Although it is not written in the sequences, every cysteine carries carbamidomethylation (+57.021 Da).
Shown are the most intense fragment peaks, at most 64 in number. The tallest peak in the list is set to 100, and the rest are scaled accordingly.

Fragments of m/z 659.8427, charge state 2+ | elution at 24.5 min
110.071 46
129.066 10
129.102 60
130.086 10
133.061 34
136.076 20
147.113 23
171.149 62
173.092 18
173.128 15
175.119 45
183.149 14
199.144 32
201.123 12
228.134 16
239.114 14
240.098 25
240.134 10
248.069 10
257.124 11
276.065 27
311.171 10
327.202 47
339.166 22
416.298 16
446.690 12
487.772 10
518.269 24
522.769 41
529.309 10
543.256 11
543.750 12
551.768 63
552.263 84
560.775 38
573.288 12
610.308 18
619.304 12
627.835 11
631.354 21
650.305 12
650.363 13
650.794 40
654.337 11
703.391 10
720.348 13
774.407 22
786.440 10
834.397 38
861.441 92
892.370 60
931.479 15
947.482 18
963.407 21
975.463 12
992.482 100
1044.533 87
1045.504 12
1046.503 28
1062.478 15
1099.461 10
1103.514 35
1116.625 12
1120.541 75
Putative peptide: VVQMSNEDIKR
Certainty: 99%
PTMs: none; Theoretical neutral mass: 1317.6711 Da; Bonds covered: 7 of 10; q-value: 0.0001; Protein's organism: Mus musculus
Ion assignments: a2 (171.15), y1 (175.12), b2 (199.14), internal VQ (228.13), b3 (327.20), y3 (416.30), y9-H2O(2+) (551.77), y9-NH3(2+) (552.26), y9(2+) (560.78), y10(2+) (610.31), y6 (774.41), y7 (861.44), y8-NH3 (975.46), y8 (992.48), y9-NH3 (1103.51), y9 (1120.54)

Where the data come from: Sample organism: Mus musculus. Recorded for this sample: strain: Min6; material: pancreatic beta cell line cells; treatment: anti-Flag pull-down; extract: Flag immunoprecipitation eluate. Digestion enzyme: trypsin. The instrument was Orbitrap Fusion Lumos, and the fragmentation method was HCD.